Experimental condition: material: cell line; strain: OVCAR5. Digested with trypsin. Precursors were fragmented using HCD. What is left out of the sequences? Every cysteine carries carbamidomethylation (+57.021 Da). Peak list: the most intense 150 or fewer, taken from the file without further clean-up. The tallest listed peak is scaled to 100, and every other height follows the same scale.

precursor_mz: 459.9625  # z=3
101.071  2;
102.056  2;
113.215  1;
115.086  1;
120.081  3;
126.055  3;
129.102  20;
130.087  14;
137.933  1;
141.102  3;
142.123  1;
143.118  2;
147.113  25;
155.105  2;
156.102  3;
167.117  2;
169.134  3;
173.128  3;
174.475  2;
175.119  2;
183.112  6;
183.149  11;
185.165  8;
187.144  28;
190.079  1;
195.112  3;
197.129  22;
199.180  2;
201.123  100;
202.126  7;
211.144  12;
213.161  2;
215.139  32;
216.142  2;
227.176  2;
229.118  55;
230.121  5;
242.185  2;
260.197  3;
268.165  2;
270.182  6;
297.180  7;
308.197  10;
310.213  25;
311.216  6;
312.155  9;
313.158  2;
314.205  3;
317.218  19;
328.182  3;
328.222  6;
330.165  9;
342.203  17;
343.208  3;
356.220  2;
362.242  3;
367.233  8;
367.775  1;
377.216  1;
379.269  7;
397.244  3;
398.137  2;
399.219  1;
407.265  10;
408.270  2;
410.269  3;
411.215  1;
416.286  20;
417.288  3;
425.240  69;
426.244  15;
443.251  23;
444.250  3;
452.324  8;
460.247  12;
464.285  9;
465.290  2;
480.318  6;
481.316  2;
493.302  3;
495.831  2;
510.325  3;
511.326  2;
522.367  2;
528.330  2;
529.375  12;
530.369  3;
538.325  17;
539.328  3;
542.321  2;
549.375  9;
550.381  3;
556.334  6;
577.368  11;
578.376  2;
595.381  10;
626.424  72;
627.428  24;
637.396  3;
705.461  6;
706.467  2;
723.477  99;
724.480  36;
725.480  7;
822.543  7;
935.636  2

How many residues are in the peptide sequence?
It contains 13 residues.

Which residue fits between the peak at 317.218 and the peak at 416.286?
The difference is 99.068, which corresponds to valine (V), residue mass 99.068.

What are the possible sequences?
DLLTLVPPLVGLK
How sure: 0.99

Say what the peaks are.
129.102 -> y1-H2O, 130.087 -> y1-NH3, 147.113 -> y1, 167.117 -> internal-PP-CO, 169.134 -> internal-VP-CO, 183.149 -> internal-PL-CO, 185.165 -> internal-LV-CO, 187.144 -> internal-LT-CO, 195.112 -> internal-PP, 197.129 -> internal-VP, 199.180 -> internal-LL-CO, 201.123 -> a2, 202.126 -> a2 13C, 211.144 -> internal-PL, 213.161 -> internal-LV, 215.139 -> internal-LT, 216.142 -> internal-LT 13C, 227.176 -> internal-LL, 229.118 -> b2, 230.121 -> b2 13C, 242.185 -> y2-H2O, 260.197 -> y2, 270.182 -> internal-LVG, 308.197 -> internal-PPL, 310.213 -> internal-LVP, 311.216 -> internal-LVP 13C, 314.205 -> a3, 317.218 -> y3, 328.222 -> internal-LLT, 342.203 -> b3, 343.208 -> b3 13C, 362.242 -> y7++, 367.233 -> internal-PLVG, 407.265 -> internal-LVPP, 408.270 -> internal-LVPP 13C, 416.286 -> y4, 417.288 -> y4 13C, 425.240 -> b4-H2O, 426.244 -> b4-H2O 13C, 443.251 -> b4, 444.250 -> b4 13C, 464.285 -> internal-PPLVG, 465.290 -> internal-PPLVG 13C, 480.318 -> internal-PLVGL, 510.325 -> y10-NH3++, 529.375 -> y5, 538.325 -> b5-H2O, 539.328 -> b5-H2O 13C, 556.334 -> b5, 577.368 -> internal-PPLVGL, 578.376 -> internal-PPLVGL 13C, 626.424 -> y6, 627.428 -> y6 13C, 637.396 -> b6-H2O, 723.477 -> y7, 724.480 -> y7 13C, 725.480 -> y7 13C2, 822.543 -> y8, 935.636 -> y9

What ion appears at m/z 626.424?
m/z 626.424 is identified as y6, representing the last 6 residues (PLVGLK), charge 1+.

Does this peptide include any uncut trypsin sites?
There are none.

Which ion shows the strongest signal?
The peak at m/z 201.123 is the ion a2, which here means the first 2 residues (DL), charge 1+, minus CO.

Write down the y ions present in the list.
y1, y2, y3, y4, y5, y6, y7, y8 and y9.